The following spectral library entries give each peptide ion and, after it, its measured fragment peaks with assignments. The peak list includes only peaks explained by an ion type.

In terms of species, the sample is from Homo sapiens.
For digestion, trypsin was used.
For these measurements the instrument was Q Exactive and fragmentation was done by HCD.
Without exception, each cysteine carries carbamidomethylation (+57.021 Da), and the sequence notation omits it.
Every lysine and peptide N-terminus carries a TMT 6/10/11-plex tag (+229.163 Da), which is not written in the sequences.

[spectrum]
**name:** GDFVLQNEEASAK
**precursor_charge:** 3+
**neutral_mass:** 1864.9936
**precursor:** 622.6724
mass	rel. int.	assignment
120.081	14	immonium F
216.098	3	NE-CO internal
226.082	12	NE-H2O internal
230.170	56	intact tag
242.150	7	LQ internal
243.109	5	QN internal
244.093	9	NE internal
355.124	6	NEE-H2O internal
373.135	2	NEE internal
376.276	56	y1
402.219	33	b2
447.313	30	y2
521.291	7	a3
534.345	45	y3
549.287	56	b3
605.382	37	y4
620.360	24	a4
648.356	100	b4
716.415	3	y5-H2O
733.442	9	a5
734.425	14	y5
761.441	40	b5
863.468	2	y6
889.501	19	b6
1003.538	3	b7
Confidence: confident, 99%

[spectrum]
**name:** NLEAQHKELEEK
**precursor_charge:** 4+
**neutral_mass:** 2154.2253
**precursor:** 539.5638
mass	rel. int.	assignment
230.170	100	intact tag
344.213	17	b1
376.276	35	y1
427.255	14	b7+++
429.302	6	a2
453.238	4	b6-NH3++
457.297	25	b2
457.605	4	y7+++
461.750	6	b6++
470.269	15	b8+++
487.308	6	y2-H2O
495.324	4	HK internal
505.318	26	y2
558.344	5	a3
586.340	52	b3
616.349	5	y3-H2O
617.377	28	y6++
634.361	28	y3
657.377	24	b4
685.906	16	y7++
729.436	5	y4-H2O
747.446	21	y4
757.440	9	a5
767.423	4	b5-H2O
785.436	33	b5
858.471	7	y5-H2O
876.489	12	y5
Confidence: confident, 99%

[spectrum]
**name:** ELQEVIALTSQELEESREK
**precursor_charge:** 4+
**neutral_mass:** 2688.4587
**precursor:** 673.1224
mass	rel. int.	assignment
157.134	6	IA-CO internal
185.129	7	IA internal
215.139	4	LT internal
216.098	3	SQ internal
230.170	18	intact tag
258.109	3	QE internal
345.140	3	SQE internal
359.213	11	b1
374.730	11	y4++
376.276	13	y1
439.251	6	y5++
444.303	3	a2
472.298	21	b2
503.772	4	y6++
505.319	9	y2
560.315	13	y7++
600.356	31	b3
624.836	8	y8++
680.353	6	y9-NH3++
688.865	11	y9++
701.405	11	a4
723.378	3	y10-H2O++
729.399	100	b4
732.380	28	y10++
748.455	4	y4
773.900	4	y11-H2O++
782.906	38	y11++
800.474	6	a5
828.468	64	b5
839.448	17	y12++
860.467	5	y5-NH3
865.961	4	y13-H2O++
874.966	20	y13++
877.497	3	y5
931.508	8	y14++
941.553	12	b6
989.512	4	y6-NH3
1006.538	4	y6
1012.589	11	b7
1119.623	4	y7
1248.666	4	y8
Confidence: confident, 99%